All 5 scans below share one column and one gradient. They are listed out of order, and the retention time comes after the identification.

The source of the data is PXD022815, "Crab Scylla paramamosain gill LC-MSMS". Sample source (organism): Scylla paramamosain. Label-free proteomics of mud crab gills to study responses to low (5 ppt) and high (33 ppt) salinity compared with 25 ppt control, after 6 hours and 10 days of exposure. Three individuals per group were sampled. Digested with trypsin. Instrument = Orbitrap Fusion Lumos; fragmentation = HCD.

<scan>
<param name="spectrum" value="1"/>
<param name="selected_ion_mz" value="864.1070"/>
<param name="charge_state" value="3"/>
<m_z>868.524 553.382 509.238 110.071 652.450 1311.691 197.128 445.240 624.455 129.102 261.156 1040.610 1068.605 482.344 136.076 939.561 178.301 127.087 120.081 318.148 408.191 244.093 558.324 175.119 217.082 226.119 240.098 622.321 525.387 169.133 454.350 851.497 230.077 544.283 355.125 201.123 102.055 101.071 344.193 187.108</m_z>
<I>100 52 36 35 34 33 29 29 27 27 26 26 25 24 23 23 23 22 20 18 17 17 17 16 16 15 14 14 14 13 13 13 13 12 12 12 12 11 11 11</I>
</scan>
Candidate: RLLVAVTDAEQDVNDESIITM(ox)NK - 0.99
What each peak is: 101.071 -> imm. Q, 102.055 -> imm. E, 127.087 -> b_2-NH3++, 129.102 -> y_1-H2O, 201.123 -> internal-VT, 217.082 -> internal-TD, 230.077 -> internal-ND, 244.093 -> internal-QD, 261.156 -> y_2, 344.193 -> y_3-CH4SO, 408.191 -> y_3, 445.240 -> y_4-CH4SO, 454.350 -> a_4, 482.344 -> b_4, 509.238 -> y_4, 525.387 -> a_5, 553.382 -> b_5, 558.324 -> y_5-CH4SO, 622.321 -> y_5, 624.455 -> a_6, 652.450 -> b_6, 851.497 -> b_8-NH3, 868.524 -> b_8, 939.561 -> b_9, 1040.610 -> a_10, 1068.605 -> b_10, 1311.691 -> b_12
Elution time: 43.7 minutes

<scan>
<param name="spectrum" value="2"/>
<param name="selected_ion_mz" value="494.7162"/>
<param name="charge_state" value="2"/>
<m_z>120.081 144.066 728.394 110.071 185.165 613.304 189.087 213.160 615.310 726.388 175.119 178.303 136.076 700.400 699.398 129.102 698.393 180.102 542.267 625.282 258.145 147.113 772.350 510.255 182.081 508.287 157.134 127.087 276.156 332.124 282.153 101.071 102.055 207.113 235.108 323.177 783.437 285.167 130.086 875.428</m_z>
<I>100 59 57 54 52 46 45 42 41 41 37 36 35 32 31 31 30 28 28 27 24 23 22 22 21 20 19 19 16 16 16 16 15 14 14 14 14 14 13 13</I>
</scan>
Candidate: DTFDSFEK - 0.99
What each peak is: 102.055 -> imm. E, 120.081 -> imm. F, 129.102 -> y_1-H2O, 130.086 -> y_1-NH3, 147.113 -> y_1, 189.087 -> a_2, 258.145 -> y_2-H2O, 276.156 -> y_2, 510.255 -> y_4, 625.282 -> y_5, 772.350 -> y_6
Elution time: 26.4 minutes

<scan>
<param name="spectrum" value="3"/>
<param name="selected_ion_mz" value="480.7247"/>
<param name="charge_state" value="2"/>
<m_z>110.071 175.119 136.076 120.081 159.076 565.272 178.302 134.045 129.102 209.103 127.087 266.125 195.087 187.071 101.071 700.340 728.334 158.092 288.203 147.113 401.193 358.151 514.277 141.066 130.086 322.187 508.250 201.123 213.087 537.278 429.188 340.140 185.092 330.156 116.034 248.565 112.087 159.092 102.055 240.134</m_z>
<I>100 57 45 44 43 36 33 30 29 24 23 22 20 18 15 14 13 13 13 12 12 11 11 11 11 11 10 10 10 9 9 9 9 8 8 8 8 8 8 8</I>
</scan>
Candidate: DAIAHGYVD - 0.98
What each peak is: 110.071 -> imm. H, 116.034 -> y_1-H2O, 134.045 -> y_1, 136.076 -> imm. Y, 159.076 -> a_2, 187.071 -> b_2, 266.125 -> internal-AHG, 322.187 -> internal-IAH, 358.151 -> internal-HGY, 429.188 -> internal-AHGY, 508.250 -> b_5, 537.278 -> a_6, 565.272 -> b_6, 700.340 -> a_7, 728.334 -> b_7
Elution time: 20.7 minutes

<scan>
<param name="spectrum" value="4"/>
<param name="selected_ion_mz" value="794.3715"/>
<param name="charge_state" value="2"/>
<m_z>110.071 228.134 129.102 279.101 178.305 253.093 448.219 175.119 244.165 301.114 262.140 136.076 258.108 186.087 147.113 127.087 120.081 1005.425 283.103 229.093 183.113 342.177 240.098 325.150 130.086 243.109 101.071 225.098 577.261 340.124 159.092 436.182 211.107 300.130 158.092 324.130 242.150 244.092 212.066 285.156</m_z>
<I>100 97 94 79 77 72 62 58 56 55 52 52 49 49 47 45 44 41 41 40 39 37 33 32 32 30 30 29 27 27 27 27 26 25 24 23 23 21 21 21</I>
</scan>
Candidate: INNAGIGNEQEWDK - 0.99
What each peak is: 101.071 -> imm. Q, 129.102 -> y_1-H2O, 130.086 -> y_1-NH3, 147.113 -> y_1, 159.092 -> imm. W, 211.107 -> b_2-NH3, 228.134 -> b_2, 242.150 -> internal-AGI, 243.109 -> internal-NAG, 262.140 -> y_2, 283.103 -> internal-GNE-H2O, 285.156 -> internal-IGN, 300.130 -> internal-NNA, 301.114 -> internal-GNE, 325.150 -> b_3-NH3, 342.177 -> b_3, 448.219 -> y_3, 577.261 -> y_4, 1005.425 -> y_8
Elution time: 23.3 minutes

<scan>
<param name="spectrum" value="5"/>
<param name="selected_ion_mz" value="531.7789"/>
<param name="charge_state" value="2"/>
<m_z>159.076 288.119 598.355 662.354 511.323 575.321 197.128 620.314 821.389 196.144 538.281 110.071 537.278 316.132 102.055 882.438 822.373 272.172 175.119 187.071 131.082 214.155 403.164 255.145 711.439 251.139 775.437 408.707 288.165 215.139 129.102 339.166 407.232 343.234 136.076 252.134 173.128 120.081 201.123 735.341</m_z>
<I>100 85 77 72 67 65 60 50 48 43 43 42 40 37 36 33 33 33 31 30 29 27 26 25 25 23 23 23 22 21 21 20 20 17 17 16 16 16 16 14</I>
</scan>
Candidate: TGEISPAM(ox)IK - 0.99
What each peak is: 102.055 -> imm. E, 129.102 -> y_1-H2O, 131.082 -> a_2, 159.076 -> b_2, 288.119 -> b_3, 288.165 -> y_5++, 316.132 -> internal-PAM(ox), 343.234 -> y_3-CH4SO, 403.164 -> internal-SPAM(ox), 407.232 -> y_3, 511.323 -> y_5-CH4SO, 575.321 -> y_5, 598.355 -> y_6-CH4SO, 662.354 -> y_6, 711.439 -> y_7-CH4SO, 775.437 -> y_7
Elution time: 18.5 minutes